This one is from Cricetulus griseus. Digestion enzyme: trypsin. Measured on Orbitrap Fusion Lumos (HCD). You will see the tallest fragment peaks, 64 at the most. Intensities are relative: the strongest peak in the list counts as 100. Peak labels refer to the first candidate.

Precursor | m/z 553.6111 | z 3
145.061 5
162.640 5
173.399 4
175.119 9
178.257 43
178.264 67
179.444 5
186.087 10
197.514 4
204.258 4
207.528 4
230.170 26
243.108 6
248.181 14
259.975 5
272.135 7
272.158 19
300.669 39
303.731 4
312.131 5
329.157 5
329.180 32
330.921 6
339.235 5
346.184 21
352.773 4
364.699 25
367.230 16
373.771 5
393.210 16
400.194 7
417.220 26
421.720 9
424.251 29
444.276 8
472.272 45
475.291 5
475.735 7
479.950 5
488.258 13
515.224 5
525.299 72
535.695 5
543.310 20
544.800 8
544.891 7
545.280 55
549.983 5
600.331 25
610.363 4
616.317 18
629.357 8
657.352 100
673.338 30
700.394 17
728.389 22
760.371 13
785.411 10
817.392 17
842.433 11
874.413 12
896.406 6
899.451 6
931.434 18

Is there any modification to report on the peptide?
Yes. Modification list: a TMT 6/10/11-plex tag on the N-terminus.

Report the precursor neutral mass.
It is 1657.811 Da, since (m/z − 1.00728) × 3 gives that value.

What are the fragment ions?
175.12 [y1+ +R], 346.18 [y4+ +GGG], 417.22 [y5+ +A], 488.26 [y6+ +A], 545.28 [y7+ +G], 616.32 [y8+ +A], 673.34 [y9+ +G], 760.37 [y10+ +S], 817.39 [y11+ +G], 874.41 [y12+ +G], 931.43 [y13+ +G], 472.27 [b4+], 543.31 [b5+ +A], 600.33 [b6+ +G], 657.35 [b7+ +G], 728.39 [b8+ +A], 785.41 [b9+ +G], 842.43 [b10+ +G], 899.45 [b11+ +G], 272.14 [y3-NH3+], 329.16 [y4-NH3+], 400.19 [y5-NH3+], 525.30 [b5-H2O+], 444.28 [a4+], 629.36 [a7+], 700.39 [a8+], 145.06 [internal-GS], 186.09 [internal-GGA], 243.11 [internal-GGAG], 230.17 [tag ion]

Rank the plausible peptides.
1) (+229.16)-GGGAAGGAGGGSGAGAAGGGR, 0.99

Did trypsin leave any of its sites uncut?
Missed cleavages: none.

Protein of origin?
Kelch domain-containing protein 10 (Klhdc10, A0A8C2LIL3), residues 14 to 34.